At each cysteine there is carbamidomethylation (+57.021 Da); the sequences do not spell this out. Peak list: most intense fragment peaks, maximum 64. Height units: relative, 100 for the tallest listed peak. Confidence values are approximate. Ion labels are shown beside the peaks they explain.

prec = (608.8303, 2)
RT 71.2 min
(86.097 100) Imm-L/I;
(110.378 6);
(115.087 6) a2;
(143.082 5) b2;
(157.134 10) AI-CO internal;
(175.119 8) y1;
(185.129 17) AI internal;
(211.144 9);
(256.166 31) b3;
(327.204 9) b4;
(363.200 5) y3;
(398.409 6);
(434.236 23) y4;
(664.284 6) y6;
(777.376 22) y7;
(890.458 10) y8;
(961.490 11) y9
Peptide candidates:
1) AAIALLDDASTR [0.99]
PTMs: none
Calculated mass: 1215.6459 Da
Error: +0.1 ppm
Matched intensity: 93%
Cleavages seen: 8 of 11
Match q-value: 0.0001
Order not shown by the fragments: S10-T11

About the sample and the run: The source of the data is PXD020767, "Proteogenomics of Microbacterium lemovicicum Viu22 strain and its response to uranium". Origin (species): Microbacterium sp. LEw-1055. The sample: strain: Viu22. The protein sample was treated with trypsin for digestion. Instrument used: Q Exactive HF.